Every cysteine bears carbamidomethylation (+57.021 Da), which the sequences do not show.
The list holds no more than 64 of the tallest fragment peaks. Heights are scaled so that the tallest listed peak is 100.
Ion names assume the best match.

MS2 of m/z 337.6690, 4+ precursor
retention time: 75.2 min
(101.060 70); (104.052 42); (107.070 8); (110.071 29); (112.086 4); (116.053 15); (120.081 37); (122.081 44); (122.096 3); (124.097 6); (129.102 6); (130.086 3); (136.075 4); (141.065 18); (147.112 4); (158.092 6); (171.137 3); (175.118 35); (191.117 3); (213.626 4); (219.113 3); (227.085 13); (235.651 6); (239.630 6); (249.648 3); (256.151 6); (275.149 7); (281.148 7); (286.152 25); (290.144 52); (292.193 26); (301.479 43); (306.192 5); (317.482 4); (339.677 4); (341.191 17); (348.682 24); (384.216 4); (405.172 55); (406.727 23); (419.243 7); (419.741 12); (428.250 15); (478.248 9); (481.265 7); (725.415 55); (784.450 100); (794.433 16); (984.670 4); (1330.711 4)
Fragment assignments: 175.118 y1, 290.144 y2, 405.172 y3, 249.648 b4^2, 306.192 b5^2, 725.415 b6, 406.727 b7^2, 158.092 y1-NH3, 481.265 b4-NH3, 794.433 b7-H2O, 104.052 imm. M, 112.086 imm. R-NH3
Best hit: RRGQINSMDDR
P(correct): 99%
Not ruled out: none
Formula: C51H90N22O19S
Share of listed intensity explained: 34%
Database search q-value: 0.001
Protein match: Elongation factor G (fusA, P56002)
Position in protein: 626-636
Stretches of unproven order: R1-Q4

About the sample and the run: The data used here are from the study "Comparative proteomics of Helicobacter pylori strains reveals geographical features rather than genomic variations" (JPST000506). Recorded for this sample: organism: Helicobacter pylori. Proteins were subjected to digestion with trypsin.